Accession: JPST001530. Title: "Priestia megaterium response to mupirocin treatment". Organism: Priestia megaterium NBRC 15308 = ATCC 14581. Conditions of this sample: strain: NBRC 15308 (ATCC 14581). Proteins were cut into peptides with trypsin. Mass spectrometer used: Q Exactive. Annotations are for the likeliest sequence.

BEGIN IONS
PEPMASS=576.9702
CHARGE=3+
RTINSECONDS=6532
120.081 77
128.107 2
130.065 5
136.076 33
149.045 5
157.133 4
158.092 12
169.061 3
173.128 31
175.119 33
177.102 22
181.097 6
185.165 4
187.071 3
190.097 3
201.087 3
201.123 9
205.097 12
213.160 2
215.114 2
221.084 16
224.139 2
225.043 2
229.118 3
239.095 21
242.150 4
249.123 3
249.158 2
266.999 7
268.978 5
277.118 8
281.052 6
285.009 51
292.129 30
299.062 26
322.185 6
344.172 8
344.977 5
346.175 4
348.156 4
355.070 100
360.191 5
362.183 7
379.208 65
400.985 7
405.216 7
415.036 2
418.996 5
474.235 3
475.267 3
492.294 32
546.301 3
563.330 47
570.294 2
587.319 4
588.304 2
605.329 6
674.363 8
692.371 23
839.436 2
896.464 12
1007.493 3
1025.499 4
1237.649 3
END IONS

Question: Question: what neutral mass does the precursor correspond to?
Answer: 1727.889 Da [(m/z − 1.00728) × 3].

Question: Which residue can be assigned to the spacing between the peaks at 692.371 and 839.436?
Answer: The gap amounts to 147.065; the matching residue is phenylalanine (F) at residue mass 147.068.

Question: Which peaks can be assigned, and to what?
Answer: y1 +R 175.119, y2 +F 322.185, y3 +G 379.208, y4 +L 492.294, y5 +A 563.330, y6 +E 692.371, y7 +F 839.436, y8 +G 896.464, y9 +E 1025.499, y11 +LV 1237.649, b2 +SL 201.123, b5 +YQL 605.329, y1-17 158.092, y3-17 362.183, y4-17 475.267, y5-17 546.301, y6-18 674.363, y9-18 1007.493, b3-18 346.175, b4-18 474.235, b5-18 587.319, b5-17 588.304, a2 173.128, EG-18 internal 169.061, GF-28 internal 177.102, LV-28 internal 185.165, EG internal 187.071, EA internal 201.087, GF internal 205.097, LV internal 213.160, VE internal 229.118, QL internal 242.150, FE-28 internal 249.123, FE internal 277.118, YQ internal 292.129, FEA internal 348.156, immonium F 120.081, immonium Y 136.076

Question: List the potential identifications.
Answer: SLYQLVEGFEALGFR (confident, 99%)

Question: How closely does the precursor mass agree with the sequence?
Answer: A theoretical m/z of 576.9700 puts the error at +0.3 ppm.